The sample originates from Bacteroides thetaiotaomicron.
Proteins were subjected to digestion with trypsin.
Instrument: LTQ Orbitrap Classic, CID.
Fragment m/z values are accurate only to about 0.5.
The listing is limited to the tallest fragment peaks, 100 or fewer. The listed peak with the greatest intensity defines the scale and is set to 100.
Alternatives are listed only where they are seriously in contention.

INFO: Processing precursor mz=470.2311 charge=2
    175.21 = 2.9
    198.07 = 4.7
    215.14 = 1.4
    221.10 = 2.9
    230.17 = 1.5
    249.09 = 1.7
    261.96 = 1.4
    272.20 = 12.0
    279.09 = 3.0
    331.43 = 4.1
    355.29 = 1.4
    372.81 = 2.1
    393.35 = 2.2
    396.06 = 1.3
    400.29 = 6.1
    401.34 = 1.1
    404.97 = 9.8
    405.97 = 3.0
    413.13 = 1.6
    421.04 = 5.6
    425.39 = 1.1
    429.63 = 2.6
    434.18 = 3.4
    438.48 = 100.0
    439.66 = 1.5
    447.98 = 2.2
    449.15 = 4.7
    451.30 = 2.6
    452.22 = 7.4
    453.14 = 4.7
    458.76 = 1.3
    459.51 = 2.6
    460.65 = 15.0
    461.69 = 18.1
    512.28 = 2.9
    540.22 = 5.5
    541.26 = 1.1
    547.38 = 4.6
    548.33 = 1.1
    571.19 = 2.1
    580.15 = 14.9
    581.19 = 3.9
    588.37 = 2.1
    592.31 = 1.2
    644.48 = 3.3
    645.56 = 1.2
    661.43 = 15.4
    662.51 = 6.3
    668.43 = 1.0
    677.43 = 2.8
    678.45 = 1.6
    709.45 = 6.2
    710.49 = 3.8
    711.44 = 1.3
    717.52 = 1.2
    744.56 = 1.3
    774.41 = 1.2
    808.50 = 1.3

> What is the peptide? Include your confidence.
- MM[Oxidation]NFKPR, probable
- M[Oxidation]MNFKPR, outside chance
The site of the modification is ambiguous.

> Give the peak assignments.
y1 (175.21), y2 (272.20), b2 (279.09), y3 (400.29), y3 isotope (401.34), y6++ (404.97), b4 (540.22), b4 isotope (541.26), y4 (547.38), y4 isotope (548.33), y5 (661.43), y5 isotope (662.51)